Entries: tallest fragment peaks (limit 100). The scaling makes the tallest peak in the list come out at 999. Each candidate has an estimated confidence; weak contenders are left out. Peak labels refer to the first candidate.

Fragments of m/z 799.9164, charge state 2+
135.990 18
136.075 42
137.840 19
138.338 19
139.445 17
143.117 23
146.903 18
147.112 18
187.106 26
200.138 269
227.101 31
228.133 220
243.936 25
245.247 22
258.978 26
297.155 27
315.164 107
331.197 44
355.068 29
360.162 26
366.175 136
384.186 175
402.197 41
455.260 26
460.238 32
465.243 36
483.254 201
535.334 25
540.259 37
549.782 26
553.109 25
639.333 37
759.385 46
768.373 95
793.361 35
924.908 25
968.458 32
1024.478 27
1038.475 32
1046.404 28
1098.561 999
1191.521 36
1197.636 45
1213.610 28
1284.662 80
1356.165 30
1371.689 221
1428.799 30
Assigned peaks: 147.112 y1 +K, 331.197 y3 +PS, 460.238 y4 +E, 759.385 y7 +AEV, 1098.561 y10 +PEI, 549.782 y10++, 1197.636 y11 +V, 1284.662 y12 +S, 1371.689 y13 +S, 228.133 b2 +[+57.0215]-GL, 315.164 b3 +S, 402.197 b4 +S, 297.155 b3-H2O, 384.186 b4-H2O, 483.254 b5-H2O, 200.138 a2, 187.106 int. SV, 227.101 int. PE, 639.333 int. PEIAEV
Ranked matches: {"[+57.0215]-GLSSVPEIAEVEPSK": "leaning"}
Neutral mass: 1597.818 Da

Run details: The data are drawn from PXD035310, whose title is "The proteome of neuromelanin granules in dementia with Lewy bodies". Organism of origin: Homo sapiens. Proteolytic enzyme: trypsin. MS instrument: Orbitrap Fusion Lumos | fragmentation: HCD.